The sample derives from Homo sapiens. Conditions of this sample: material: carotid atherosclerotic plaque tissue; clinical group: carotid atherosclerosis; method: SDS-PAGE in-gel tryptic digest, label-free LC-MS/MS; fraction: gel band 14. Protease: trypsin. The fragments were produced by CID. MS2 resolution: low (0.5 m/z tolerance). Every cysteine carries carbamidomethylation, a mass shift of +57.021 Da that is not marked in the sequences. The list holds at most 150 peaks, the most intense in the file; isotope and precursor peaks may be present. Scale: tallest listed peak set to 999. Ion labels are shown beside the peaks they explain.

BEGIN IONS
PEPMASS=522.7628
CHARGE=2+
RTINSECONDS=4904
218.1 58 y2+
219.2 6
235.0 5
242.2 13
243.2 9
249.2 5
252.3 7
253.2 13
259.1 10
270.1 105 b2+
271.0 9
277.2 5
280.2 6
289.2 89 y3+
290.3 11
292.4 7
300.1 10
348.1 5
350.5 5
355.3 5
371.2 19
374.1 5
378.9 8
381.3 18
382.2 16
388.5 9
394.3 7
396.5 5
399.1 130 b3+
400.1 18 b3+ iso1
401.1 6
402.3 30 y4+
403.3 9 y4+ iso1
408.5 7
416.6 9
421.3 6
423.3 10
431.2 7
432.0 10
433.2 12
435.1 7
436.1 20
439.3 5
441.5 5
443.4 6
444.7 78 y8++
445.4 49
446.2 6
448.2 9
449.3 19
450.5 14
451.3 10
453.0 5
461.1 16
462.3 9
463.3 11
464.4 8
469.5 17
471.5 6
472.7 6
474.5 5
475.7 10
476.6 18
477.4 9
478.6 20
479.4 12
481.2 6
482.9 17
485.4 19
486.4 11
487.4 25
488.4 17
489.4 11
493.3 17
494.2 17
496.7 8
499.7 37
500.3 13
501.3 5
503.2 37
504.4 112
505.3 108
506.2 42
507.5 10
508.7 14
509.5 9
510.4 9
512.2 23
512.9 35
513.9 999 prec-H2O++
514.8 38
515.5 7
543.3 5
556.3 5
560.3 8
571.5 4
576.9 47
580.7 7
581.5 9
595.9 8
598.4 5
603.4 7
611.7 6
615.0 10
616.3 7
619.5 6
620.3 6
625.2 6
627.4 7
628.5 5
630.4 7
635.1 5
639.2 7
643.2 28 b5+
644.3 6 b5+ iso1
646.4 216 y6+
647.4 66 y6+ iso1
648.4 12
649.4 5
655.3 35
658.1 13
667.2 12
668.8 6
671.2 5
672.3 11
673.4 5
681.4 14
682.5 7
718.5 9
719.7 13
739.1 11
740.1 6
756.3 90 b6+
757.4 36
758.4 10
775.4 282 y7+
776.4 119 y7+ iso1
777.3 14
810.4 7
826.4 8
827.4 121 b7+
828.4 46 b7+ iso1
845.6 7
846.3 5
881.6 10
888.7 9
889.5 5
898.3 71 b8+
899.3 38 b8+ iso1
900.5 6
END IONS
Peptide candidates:
1. [Formyl]-QLEEDIAAK (prob. 85%)
PTMs: formylation on the N-terminus; Precursor error: -2.4 ppm; Cleavages seen: 7 of 8; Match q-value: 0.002; Source protein: Isoform 6 of Tropomyosin alpha-1 chain (TPM1, P09493-6); Protein's organism: Homo sapiens; Stretches of unproven order: E4-D5